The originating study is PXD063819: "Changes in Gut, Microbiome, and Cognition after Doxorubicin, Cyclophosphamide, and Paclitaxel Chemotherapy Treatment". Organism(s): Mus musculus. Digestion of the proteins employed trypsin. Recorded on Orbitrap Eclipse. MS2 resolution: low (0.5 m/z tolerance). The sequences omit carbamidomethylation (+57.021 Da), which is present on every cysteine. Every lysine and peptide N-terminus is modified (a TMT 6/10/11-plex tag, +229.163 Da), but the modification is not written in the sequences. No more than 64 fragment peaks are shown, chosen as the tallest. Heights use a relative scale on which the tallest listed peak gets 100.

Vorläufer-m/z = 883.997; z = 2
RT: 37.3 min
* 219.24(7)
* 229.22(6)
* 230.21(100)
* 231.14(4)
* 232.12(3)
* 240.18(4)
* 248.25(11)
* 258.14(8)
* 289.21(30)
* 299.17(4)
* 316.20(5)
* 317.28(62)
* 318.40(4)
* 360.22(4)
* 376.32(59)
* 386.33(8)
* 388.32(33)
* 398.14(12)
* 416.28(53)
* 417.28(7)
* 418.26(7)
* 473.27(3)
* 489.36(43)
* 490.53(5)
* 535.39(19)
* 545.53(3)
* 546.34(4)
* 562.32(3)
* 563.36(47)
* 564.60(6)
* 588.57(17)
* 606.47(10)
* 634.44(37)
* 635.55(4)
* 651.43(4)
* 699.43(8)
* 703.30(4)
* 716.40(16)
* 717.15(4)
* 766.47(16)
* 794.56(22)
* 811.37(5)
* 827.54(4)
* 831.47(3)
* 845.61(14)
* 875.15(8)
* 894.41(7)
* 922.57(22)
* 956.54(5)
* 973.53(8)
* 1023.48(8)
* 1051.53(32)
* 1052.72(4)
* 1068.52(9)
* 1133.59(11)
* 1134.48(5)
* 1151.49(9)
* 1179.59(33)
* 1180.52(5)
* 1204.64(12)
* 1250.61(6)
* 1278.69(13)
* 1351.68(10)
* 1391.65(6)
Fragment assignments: 376.32 is y1 | 489.36 is y2 | 588.57 is y3 | 716.40 is y4 | 845.61 is y5 | 973.53 is y6 | 1133.59 is y7 | 1204.64 is y8 | 1351.68 is y9 | 317.28 is b1 | 416.28 is b2 | 563.36 is b3 | 634.44 is b4 | 794.56 is b5 | 922.57 is b6 | 1051.53 is b7 | 1179.59 is b8 | 1278.69 is b9 | 1391.65 is b10 | 699.43 is y4-NH3 | 827.54 is y5-H2O | 956.54 is y6-NH3 | 398.14 is b2-H2O | 546.34 is b3-NH3 | 289.21 is a1 | 388.32 is a2 | 535.39 is a3 | 606.47 is a4 | 766.47 is a5 | 894.41 is a6 | 1023.48 is a7 | 1250.61 is a9 | 875.15 is precursor-H2O 2+ | 417.28 is b2 M+1 | 490.53 is y2 M+1 | 635.55 is b4 M+1 | 1052.72 is b7 M+1 | 1134.48 is y7 M+1 | 1180.52 is b8 M+1
ID: SVFACQEQVLK [almost certain, 99%]
Mods: only the fixed ones
Monoisotopic mass: 1765.9802 Da
Intensity explained: 76%
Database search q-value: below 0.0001
Measured neutral mass: 1765.979 Da
Order not shown by the fragments: none